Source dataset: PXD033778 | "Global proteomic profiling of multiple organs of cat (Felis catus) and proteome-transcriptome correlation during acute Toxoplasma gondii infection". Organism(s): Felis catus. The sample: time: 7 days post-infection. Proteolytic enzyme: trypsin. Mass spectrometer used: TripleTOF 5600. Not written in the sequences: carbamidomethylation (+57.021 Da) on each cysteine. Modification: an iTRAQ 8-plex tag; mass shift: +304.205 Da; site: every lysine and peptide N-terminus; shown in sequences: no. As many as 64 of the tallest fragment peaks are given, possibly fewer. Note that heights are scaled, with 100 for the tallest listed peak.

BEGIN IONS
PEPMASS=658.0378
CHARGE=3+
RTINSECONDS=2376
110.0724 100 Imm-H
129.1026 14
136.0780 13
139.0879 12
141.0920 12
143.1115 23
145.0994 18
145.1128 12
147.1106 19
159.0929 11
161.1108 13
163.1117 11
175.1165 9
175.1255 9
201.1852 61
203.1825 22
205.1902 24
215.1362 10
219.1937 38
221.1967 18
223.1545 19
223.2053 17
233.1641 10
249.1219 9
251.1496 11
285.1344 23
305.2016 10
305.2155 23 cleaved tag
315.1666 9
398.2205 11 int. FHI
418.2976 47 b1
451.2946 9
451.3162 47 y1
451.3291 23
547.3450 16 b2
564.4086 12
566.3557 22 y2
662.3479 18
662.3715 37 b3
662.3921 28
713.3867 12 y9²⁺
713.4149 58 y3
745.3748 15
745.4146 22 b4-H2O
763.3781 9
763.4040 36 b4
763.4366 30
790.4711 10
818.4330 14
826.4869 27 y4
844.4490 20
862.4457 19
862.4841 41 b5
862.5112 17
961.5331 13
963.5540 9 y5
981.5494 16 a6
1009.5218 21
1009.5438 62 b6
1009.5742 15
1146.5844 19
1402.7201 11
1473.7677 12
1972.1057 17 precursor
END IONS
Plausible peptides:
* IEDTVFHIFDK (0.99)
Modified residues: only the fixed ones; Molecular formula: C78[13C]14H142N20[15N]2O25; Theoretical neutral mass: 1971.0927 Da; Bonds covered: 10 of 10; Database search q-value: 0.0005; Species: Felis catus; Observed mass: 1971.092 Da